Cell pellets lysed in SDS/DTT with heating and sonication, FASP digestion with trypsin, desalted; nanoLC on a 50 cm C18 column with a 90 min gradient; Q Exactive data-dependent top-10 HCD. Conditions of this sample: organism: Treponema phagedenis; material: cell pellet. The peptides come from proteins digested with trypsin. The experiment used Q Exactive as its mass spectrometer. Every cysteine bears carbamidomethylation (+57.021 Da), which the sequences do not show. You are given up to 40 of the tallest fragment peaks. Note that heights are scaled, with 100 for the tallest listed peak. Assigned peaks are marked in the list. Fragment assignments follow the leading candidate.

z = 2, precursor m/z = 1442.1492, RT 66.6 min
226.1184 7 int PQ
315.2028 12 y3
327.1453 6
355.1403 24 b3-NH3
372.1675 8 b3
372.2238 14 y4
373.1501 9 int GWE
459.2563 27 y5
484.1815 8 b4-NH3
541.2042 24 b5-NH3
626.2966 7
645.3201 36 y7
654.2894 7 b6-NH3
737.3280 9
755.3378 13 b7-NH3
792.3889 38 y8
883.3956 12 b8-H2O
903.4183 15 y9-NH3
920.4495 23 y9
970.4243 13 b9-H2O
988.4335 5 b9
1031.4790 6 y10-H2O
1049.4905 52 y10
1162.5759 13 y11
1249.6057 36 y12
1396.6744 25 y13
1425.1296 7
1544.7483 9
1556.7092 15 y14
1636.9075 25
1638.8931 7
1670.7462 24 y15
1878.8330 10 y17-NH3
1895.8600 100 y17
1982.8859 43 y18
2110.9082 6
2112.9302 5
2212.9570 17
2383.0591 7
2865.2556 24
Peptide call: QGWEGLTESPQNCFSIEQFGESGPAK
Posterior probability: 0.99
Other candidates: none found
Modifications: only the fixed ones
Calculated monoisotopic mass: 2882.2817 Da
Intensity explained: 83%
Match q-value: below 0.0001
Measured neutral mass: 2882.284 Da
Order taken from the database: Q1-W3, E4-E8, P10-Q11, G20-E21, P24-K26